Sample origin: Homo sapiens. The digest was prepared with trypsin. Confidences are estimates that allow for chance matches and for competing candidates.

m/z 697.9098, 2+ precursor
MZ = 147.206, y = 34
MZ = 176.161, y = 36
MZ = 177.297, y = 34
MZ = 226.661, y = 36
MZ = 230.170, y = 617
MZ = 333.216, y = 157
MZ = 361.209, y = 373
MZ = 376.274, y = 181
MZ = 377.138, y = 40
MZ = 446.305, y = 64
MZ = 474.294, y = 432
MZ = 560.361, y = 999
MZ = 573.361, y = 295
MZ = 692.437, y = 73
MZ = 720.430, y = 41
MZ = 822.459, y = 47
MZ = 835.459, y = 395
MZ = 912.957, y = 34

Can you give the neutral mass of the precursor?
1393.805 Da, obtained as 2 × (m/z − 1.00728).

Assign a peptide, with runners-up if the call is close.
[TMT6plex]-MLVFDPSK[TMT6plex] (99%)

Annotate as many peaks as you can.
y3 (560.361), tag ion (230.170), b2 (474.294), b5 (835.459), b1 (361.209), b3 (573.361), y1 (376.274), a1 (333.216), a4 (692.437), a2 (446.305), y5 (822.459), b4 (720.430)

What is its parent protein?
Serine/threonine-protein kinase NLK (NLK, Q9UBE8), residues 407 to 414.

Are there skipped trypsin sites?
None were missed.